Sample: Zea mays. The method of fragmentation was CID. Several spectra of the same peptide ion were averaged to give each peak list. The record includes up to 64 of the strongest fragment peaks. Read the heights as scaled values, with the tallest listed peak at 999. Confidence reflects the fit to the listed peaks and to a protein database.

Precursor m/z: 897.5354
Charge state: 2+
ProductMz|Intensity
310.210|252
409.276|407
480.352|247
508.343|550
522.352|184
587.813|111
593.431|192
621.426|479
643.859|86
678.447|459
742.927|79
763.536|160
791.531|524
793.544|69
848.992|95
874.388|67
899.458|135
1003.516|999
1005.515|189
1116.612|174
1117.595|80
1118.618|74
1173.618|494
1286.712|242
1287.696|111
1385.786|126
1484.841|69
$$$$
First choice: VPIVVLGLPFQSGLAAGR
ID confidence: probable
Modifications: none; Intensity explained: 88%; Order not shown by the fragments: V1-I3, P9-R18
Fragment matches: {"y10+": 1003.516, "y11+": 1116.612, "y12+": 1173.618, "y13+": 1286.712, "y13++": 643.859, "y14+": 1385.786, "y15+": 1484.841, "y15++": 742.927, "b3+": 310.210, "b4+": 409.276, "b5+": 508.343, "b6+": 621.426, "b7+": 678.447, "b8+": 791.531, "a5+": 480.352, "a6+": 593.431, "a8+": 763.536, "int PIVVL": 522.352, "y13+ 13C": 1287.696}